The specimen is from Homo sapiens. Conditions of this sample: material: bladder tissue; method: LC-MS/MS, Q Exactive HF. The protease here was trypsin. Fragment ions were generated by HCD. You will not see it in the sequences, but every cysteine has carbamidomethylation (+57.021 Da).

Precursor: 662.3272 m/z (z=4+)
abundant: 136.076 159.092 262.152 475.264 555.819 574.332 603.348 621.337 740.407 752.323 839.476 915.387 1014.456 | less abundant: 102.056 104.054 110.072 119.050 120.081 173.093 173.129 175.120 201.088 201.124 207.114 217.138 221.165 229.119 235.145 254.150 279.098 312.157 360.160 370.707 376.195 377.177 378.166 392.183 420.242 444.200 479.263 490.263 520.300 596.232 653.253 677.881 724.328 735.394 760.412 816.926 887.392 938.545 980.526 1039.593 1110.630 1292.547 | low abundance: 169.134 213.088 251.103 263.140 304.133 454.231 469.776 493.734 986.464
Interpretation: AEEEHGVYVYDLMATVVHILDSR (very strong)
PTMs: none | Calculated monoisotopic mass: 2645.2796 Da | Bond coverage: 19 of 22 | Source protein: PAN2-PAN3 deadenylation complex catalytic subunit PAN2 (PAN2, Q504Q3) | Protein's organism: Homo sapiens | Precursor neutral mass: 2645.280 Da | Residues the ladder does not order: A1-E2, E3-H5
Assignments:
175.120  y1
262.152  y2
377.177  y3
490.263  y4
603.348  y5
740.407  y6
370.707  y6(2+)
839.476  y7
420.242  y7(2+)
938.545  y8
469.776  y8(2+)
1039.593  y9
520.300  y9(2+)
1110.630  y10
555.819  y10(2+)
621.337  y11(2+)
677.881  y12(2+)
735.394  y13(2+)
816.926  y14(2+)
201.088  b2
596.232  b5
653.253  b6
752.323  b7
915.387  b8
1014.456  b9
1292.547  b11
173.093  a2
724.328  a7
887.392  a8
986.464  a9
173.129  int TV-CO
201.124  int TV
229.119  int DL
235.145  int VY-CO
251.103  int YD-CO
263.140  int VY
279.098  int YD
304.133  int MAT
360.160  int DLM
378.166  int VYD
392.183  int YDL
479.263  int HILD
102.056  imm E
104.054  imm M
110.072  imm H
136.076  imm Y